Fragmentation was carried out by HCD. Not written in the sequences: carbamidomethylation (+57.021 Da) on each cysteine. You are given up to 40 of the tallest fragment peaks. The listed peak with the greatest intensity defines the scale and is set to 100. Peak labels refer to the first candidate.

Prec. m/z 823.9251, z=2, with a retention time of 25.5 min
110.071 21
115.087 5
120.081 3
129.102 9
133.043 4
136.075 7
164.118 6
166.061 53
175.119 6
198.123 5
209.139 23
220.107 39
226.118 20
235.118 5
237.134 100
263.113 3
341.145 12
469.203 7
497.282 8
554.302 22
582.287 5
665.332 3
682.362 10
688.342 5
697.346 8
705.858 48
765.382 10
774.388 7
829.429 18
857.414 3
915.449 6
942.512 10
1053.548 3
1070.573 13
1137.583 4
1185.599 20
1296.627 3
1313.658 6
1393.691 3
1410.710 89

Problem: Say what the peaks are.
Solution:
175.119 → y1 +R
497.282 → y5
554.302 → y6 +G
682.362 → y7 +Q
829.429 → y8 +F
942.512 → y9 +L
1070.573 → y10 +Q
1185.599 → y11 +D
1313.658 → y12 +Q
1410.710 → y13 +P
705.858 → y13^2+
774.388 → y14^2+ +H
237.134 → b2 +VH
665.332 → y7-17
1053.548 → y10-17
1296.627 → y12-17
1393.691 → y13-17
697.346 → y13-17^2+
765.382 → y14-18^2+
209.139 → a2
198.123 → int. PQ-28
226.118 → int. PQ
235.118 → int. HP
341.145 → int. PQD
469.203 → int. PQDQ
582.287 → int. PQDQL
110.071 → H immonium
120.081 → F immonium

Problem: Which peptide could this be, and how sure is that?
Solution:
1. VHPQDQLFQGPGPAR: 0.99

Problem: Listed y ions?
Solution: y1, y5, y6, y7, y8, y9, y10, y11, y12, y13 and y14.

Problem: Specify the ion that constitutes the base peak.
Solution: Assignment for m/z 237.134: b2, i.e. the first 2 residues (VH), charge 1+.

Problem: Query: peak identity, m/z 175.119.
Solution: m/z 175.119 is labelled y1, which refers to the last residue (R), charge 1+.